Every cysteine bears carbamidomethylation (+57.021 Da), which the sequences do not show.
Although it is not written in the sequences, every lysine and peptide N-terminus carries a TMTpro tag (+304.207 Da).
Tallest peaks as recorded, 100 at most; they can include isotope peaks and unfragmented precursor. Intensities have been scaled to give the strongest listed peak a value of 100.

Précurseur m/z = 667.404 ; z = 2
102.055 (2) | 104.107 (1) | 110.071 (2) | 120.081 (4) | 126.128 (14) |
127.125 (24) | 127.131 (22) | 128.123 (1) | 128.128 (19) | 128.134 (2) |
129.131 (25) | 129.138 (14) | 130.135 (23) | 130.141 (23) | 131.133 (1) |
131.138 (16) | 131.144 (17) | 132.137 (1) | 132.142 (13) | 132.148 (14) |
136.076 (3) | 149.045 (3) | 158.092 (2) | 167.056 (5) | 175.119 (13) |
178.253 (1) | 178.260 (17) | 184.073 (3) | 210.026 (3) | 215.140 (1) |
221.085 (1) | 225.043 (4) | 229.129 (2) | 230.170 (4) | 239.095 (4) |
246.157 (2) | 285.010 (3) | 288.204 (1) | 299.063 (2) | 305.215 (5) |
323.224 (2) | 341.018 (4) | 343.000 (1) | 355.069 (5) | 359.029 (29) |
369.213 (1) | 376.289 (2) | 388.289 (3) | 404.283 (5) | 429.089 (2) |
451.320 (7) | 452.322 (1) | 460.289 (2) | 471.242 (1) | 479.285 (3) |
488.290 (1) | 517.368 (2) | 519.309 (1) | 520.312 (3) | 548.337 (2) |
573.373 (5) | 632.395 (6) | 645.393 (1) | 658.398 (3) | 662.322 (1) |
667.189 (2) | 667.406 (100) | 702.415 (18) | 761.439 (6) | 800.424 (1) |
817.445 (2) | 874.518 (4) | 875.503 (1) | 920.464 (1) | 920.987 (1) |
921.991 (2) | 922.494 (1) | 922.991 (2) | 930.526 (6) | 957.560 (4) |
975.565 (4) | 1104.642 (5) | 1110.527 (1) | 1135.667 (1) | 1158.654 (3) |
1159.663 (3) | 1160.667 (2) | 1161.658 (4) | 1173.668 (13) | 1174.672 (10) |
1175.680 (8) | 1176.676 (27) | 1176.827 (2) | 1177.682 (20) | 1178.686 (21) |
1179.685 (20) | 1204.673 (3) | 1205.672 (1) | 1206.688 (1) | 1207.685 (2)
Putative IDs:
1. VLDELTLAR [0.99]
Mods: only the fixed ones; Formula: C53[13C]7H105N13[15N]2O18; Calculated monoisotopic mass: 1332.7938 Da; Explained intensity: 60%; Cleavages seen: 8 of 8; Observed mass: 1332.793 Da
Explained peaks:
102.06 imm E
126.13 reporter
127.13 reporter
127.13 reporter
128.12 reporter
128.13 reporter
128.13 reporter
129.13 reporter
129.14 reporter
130.14 reporter
130.14 reporter
131.13 reporter
131.14 reporter
131.14 reporter
132.14 reporter
132.14 reporter
132.15 reporter
158.09 y1-NH3+
175.12 y1+
229.13 y2-NH3+
246.16 y2+
305.22 tag ion
376.29 a1+
404.28 b1+
460.29 y4+
471.24 int LDEL
517.37 b2+
573.37 y5+
632.40 b3+
658.40 precursor-H2O++
667.41 precursor++
702.42 y6+
761.44 b4+
817.45 y7+
874.52 b5+
930.53 y8+
957.56 b6-H2O+
975.57 b6+

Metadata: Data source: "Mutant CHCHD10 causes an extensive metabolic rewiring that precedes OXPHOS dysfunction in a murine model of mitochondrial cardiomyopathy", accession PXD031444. The sample analysed here came from Mus musculus. Experimental condition: material: heart. Proteins were proteolysed with trypsin. For these measurements the instrument was Orbitrap Fusion Lumos and fragmentation was done by HCD.